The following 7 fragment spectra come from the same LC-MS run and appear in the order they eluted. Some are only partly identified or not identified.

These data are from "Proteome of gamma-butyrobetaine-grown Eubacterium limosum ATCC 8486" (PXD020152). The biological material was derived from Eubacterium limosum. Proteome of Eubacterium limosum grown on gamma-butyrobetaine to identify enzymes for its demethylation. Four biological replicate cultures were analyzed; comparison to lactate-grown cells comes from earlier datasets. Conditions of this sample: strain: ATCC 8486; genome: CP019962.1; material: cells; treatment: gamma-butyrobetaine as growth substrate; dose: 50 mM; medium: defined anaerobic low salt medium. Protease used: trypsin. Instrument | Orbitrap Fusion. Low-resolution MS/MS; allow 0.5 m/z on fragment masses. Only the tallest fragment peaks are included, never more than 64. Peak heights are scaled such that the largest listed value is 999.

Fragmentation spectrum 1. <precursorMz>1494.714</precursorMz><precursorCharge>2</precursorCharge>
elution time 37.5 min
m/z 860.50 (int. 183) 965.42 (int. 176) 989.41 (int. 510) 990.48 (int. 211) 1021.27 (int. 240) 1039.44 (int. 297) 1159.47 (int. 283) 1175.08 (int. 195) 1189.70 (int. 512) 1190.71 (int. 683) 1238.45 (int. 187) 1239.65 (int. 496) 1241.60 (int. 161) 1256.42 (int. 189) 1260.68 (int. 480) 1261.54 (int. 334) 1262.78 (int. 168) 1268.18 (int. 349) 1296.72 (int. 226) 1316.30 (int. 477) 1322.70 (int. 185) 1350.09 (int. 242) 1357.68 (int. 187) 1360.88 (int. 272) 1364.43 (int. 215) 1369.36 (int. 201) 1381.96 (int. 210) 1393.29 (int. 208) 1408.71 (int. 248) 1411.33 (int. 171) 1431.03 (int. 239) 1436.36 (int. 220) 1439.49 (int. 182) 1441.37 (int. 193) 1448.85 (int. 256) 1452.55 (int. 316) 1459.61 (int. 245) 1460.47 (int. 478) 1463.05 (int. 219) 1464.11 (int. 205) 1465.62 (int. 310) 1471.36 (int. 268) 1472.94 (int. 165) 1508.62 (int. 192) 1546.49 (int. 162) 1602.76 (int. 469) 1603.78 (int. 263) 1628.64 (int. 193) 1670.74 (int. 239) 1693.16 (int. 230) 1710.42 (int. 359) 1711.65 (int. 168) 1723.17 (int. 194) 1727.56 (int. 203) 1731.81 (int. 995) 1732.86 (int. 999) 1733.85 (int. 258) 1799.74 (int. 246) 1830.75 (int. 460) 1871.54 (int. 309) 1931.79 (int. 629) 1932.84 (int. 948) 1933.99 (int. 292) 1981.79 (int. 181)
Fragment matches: 860.50 -> y9 | 989.41 -> y10 +E | 1189.70 -> y12 +SL | 1260.68 -> y13 +A | 1602.76 -> y16 +NEV | 1731.81 -> y17 +E | 1830.75 -> y18 +V | 1931.79 -> y19 +T | 1465.62 -> y28(2+) | 1256.42 -> b12 | 1628.64 -> b15 +ENE | 1727.56 -> b16 +V | 1039.44 -> b10-NH3 | 1238.45 -> b12-H2O | 1981.79 -> b19-NH3 | 990.48 -> y10+i | 1261.54 -> y13+i | 1603.78 -> y16+i | 1732.86 -> y17+i
Assignment: GSYADEYGNVTVENEVASLEATSIAQAAK as its M+1 isotope
Confidence: fairly confident

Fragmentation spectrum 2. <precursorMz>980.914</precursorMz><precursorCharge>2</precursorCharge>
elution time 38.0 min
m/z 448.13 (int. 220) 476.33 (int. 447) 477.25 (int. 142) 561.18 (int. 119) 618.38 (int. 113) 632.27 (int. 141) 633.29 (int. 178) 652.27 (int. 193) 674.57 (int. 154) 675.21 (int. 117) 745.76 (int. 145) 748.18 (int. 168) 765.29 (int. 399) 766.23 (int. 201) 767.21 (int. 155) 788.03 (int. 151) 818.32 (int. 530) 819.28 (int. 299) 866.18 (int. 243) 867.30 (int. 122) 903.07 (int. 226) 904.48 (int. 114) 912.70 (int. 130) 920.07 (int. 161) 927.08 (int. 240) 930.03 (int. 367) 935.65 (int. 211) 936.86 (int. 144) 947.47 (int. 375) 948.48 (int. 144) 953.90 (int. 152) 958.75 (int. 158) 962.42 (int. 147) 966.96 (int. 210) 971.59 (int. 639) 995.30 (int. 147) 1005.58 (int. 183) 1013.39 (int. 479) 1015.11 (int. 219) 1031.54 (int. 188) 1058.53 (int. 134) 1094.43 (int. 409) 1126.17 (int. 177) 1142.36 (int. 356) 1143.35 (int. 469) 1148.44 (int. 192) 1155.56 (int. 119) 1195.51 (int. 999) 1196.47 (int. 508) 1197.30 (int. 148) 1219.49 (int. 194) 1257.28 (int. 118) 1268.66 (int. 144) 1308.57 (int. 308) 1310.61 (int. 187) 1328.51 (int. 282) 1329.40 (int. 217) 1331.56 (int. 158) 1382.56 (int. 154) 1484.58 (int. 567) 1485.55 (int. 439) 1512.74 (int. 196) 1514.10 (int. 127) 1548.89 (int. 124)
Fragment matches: 476.33 -> y5 | 632.27 -> y7 +GV | 818.32 -> y9 +DA | 947.47 -> y10 +E | 1094.43 -> y11 +F | 1195.51 -> y12 +T | 1308.57 -> y13 +L | 652.27 -> b5 | 765.29 -> b6 +L | 866.18 -> b7 +T | 1013.39 -> b8 +F | 1142.36 -> b9 +E | 1328.51 -> b11 +DA | 1484.58 -> b13 +GV | 748.18 -> b6-NH3 | 995.30 -> b8-H2O | 971.59 -> prec-H2O(2+) | 477.25 -> y5+i | 766.23 -> b6+i | 819.28 -> y9+i | 867.30 -> b7+i | 948.48 -> y10+i | 1196.47 -> y12+i | 1329.40 -> b11+i | 1485.55 -> b13+i
Assignment: C(cam)MNDMLTFEDAGVTN(deam)GLA as its M+1 isotope
Confidence: tentative

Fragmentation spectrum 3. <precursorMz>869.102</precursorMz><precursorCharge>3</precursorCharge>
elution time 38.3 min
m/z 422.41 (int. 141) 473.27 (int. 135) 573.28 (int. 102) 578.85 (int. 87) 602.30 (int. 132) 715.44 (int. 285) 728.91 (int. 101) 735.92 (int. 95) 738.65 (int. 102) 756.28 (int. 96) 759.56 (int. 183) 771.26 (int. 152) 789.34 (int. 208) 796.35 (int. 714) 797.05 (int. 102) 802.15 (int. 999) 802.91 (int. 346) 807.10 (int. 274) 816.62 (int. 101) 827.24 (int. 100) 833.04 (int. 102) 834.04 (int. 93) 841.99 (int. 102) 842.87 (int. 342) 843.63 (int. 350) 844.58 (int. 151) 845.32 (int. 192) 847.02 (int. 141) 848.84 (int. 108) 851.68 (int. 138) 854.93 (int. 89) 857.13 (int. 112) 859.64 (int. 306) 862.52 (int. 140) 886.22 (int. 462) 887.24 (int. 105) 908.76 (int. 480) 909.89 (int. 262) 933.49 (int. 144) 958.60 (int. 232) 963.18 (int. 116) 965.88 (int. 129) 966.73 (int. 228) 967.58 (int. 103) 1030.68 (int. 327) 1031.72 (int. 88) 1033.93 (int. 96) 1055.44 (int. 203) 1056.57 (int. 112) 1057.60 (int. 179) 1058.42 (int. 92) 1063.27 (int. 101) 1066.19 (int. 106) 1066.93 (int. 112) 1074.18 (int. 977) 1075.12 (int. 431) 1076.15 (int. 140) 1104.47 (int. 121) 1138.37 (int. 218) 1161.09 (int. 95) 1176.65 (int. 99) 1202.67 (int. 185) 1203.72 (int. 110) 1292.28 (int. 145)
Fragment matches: 473.27 -> y4 | 602.30 -> y5 +E | 715.44 -> y6 +L | 843.63 -> y7 +K | 422.41 -> y7(2+) | 958.60 -> y8 +D | 1057.60 -> y9 +V | 578.85 -> y10(2+) +V | 735.92 -> y13(2+) +IEA | 842.87 -> y16(2+) +AGS | 908.76 -> y17(2+) +M | 1030.68 -> y19(2+) +ED | 1074.18 -> y20(2+) +S | 1138.37 -> y21(2+) +K | 1202.67 -> y22(2+) +E | 802.15 -> y22(3+) | 789.34 -> b7 | 844.58 -> y7+i | 1058.42 -> y9+i
Assignment: AEEKSEDMAGSIEAVVDKLEGQLR as its M+1 isotope
Confidence: confident
Organism: Eubacterium limosum

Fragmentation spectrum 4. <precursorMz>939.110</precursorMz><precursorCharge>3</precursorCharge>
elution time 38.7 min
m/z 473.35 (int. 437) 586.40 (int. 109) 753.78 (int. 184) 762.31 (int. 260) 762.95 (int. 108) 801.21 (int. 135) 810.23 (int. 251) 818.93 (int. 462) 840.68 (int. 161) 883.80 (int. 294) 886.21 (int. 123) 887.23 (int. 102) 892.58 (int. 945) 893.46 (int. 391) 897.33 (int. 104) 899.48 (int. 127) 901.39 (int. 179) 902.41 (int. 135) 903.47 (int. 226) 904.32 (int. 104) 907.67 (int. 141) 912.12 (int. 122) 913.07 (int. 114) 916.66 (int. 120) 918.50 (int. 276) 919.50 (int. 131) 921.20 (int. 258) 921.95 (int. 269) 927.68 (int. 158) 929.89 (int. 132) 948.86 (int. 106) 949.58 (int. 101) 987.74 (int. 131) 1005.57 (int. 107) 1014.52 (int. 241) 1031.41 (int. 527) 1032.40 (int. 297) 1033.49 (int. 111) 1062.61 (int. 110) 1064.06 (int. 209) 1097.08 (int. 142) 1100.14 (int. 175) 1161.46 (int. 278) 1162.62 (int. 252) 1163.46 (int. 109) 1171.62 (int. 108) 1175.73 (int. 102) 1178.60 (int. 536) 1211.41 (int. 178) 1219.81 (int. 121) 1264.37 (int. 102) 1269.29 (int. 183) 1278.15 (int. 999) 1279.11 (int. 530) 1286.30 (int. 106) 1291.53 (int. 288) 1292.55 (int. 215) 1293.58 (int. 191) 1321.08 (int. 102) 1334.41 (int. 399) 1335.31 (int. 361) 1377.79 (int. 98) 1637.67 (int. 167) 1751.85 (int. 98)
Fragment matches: 473.35 -> y4 | 586.40 -> y5 +L | 916.66 -> y8 +DNT | 762.31 -> y13(2+) | 818.93 -> y14(2+) +I | 892.58 -> y15(2+) +F | 948.86 -> y16(2+) +L | 1005.57 -> y17(2+) +I | 918.50 -> b8 | 1031.41 -> b9 +L | 1178.60 -> b10 +F | 1291.53 -> b11 +I | 1171.62 -> b20(2+) | 1278.15 -> b22(2+) +NV | 1334.41 -> b23(2+) +I | 899.48 -> y8-NH3 | 901.39 -> b8-NH3 | 1014.52 -> b9-NH3 | 1161.46 -> b10-NH3 | 1269.29 -> b22-H2O(2+) | 919.50 -> b8+i | 1032.40 -> b9+i | 1162.62 -> b10-NH3+i | 1292.55 -> b11+i
Assignment: NNFNEADILFINDC(cam)SMDNTLNVIK as its M+1 isotope
Confidence: confident
Organism: Eubacterium limosum

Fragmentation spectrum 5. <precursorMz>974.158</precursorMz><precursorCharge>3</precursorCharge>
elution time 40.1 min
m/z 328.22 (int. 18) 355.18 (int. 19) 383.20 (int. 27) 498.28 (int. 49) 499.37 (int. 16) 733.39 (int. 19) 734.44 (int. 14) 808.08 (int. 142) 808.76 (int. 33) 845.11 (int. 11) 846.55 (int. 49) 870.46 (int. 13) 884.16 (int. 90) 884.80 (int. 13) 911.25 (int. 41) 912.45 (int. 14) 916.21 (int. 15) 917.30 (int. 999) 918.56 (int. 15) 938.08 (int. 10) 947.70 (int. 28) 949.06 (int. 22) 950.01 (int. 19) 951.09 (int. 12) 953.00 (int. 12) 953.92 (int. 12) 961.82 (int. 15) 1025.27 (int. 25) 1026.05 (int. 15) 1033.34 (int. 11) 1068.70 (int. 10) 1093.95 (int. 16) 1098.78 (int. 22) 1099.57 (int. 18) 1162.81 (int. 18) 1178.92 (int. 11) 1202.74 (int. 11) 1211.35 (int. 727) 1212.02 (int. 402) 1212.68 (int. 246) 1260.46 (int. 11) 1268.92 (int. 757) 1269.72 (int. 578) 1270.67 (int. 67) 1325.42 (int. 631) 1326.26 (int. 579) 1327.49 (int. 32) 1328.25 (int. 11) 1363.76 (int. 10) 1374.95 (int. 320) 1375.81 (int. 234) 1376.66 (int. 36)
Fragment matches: 1025.27 -> y18(2+) | 1211.35 -> y21(2+) +PQF | 808.08 -> y21(3+) | 1268.92 -> y22(2+) +D | 1325.42 -> y23(2+) +I | 884.16 -> y23(3+) | 1374.95 -> y24(2+) +V | 383.20 -> b4 | 498.28 -> b5 +D | 499.37 -> b5+i
Assignment: AVVIDPQFLDTLEDHYLTDGMGEVIK as its M+2 isotope
Confidence: fairly confident
Organism: Eubacterium limosum

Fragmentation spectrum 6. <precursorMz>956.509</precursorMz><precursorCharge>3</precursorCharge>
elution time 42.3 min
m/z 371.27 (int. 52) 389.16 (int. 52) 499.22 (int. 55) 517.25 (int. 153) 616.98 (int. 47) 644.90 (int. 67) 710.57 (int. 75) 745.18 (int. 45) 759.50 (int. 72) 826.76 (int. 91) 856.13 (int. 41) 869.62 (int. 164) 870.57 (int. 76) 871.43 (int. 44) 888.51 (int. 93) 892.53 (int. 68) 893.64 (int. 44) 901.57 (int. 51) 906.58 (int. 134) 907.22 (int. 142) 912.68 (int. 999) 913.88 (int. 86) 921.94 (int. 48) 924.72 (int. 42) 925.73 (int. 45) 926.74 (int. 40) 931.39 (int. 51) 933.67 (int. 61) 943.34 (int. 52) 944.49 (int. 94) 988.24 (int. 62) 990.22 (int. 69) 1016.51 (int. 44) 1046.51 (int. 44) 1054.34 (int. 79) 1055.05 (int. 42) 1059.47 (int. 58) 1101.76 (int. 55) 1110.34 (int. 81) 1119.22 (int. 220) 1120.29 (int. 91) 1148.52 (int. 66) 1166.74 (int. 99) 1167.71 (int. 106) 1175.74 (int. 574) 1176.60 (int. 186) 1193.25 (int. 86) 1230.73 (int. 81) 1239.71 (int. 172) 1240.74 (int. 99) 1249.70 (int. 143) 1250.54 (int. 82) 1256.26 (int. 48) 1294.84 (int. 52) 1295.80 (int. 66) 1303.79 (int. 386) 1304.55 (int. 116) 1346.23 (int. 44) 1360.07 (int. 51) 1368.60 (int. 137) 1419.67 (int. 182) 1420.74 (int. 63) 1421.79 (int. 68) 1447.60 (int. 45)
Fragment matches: 389.16 -> y3 +QEL | 517.25 -> y4 +K | 759.50 -> y6 +EL | 888.51 -> y7 +E | 1447.60 -> y12 | 988.24 -> y18(2+) | 1256.26 -> y23(2+) | 892.53 -> b8 | 1148.52 -> b11 +ANA | 1249.70 -> b12 +T | 1419.67 -> b14 +GL | 710.57 -> b14(2+) | 933.67 -> b18(2+) | 990.22 -> b19(2+) +I | 1119.22 -> b21(2+) +EE | 1175.74 -> b22(2+) +L | 1239.71 -> b23(2+) +K | 1303.79 -> b24(2+) +Q | 1368.60 -> b25(2+) +E | 499.22 -> y4-H2O | 644.90 -> b13-H2O(2+) | 1110.34 -> b21-H2O(2+) | 1166.74 -> b22-H2O(2+) | 1230.73 -> b23-H2O(2+) | 893.64 -> b8+i | 1250.54 -> b12+i | 1420.74 -> b14+i
Assignment: QNLPVNLIANATGLSETEIEELKQEL as its M+1 isotope
Confidence: fairly confident

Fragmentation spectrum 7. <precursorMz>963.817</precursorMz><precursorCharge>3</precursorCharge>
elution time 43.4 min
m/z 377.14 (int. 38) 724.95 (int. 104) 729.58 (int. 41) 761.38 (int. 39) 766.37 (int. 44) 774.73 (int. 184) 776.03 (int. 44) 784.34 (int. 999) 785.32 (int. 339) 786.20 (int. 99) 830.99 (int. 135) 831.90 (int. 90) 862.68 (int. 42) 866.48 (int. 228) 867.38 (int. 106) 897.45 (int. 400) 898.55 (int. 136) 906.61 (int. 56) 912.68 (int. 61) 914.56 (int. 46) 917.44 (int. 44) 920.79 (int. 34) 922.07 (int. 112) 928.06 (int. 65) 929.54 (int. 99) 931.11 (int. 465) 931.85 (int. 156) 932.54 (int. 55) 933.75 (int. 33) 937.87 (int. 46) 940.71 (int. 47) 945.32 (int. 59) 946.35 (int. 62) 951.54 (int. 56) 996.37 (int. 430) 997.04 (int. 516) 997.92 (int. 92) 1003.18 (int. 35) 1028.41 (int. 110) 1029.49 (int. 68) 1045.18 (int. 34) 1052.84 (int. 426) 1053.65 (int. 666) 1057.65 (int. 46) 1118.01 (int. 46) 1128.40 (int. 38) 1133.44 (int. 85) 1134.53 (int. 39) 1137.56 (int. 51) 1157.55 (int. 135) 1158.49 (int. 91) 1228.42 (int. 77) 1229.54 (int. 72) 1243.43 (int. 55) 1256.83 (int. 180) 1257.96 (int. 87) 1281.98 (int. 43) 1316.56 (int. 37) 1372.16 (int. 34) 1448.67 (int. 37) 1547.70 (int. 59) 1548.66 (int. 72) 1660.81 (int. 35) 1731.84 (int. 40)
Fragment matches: 377.14 -> y3 +TEK | 784.34 -> y6 +PYF | 897.45 -> y7 +L | 1028.41 -> y8 +M | 1157.55 -> y9 +E | 1228.42 -> y10 +A | 928.06 -> y16(2+) | 761.38 -> b7 | 1133.44 -> b11 | 1448.67 -> b14 +DEA | 724.95 -> b14(2+) | 1547.70 -> b15 +V | 774.73 -> b15(2+) | 1660.81 -> b16 +L | 830.99 -> b16(2+) | 1731.84 -> b17 +A | 866.48 -> b17(2+) | 931.11 -> b18(2+) +E | 996.37 -> b19(2+) +M | 1052.84 -> b20(2+) +L | 1256.83 -> b23(2+) +PYF | 766.37 -> y6-H2O | 946.35 -> b9-NH3 | 922.07 -> b18-H2O(2+) | 785.32 -> y6+i | 898.55 -> y7+i | 1029.49 -> y8+i | 1134.53 -> b11+i | 1158.49 -> y9+i | 1229.54 -> y10+i
Assignment: IYLDNAATTAVDEAVLAEMLPYFTEK as its M+1 isotope
Confidence: fairly confident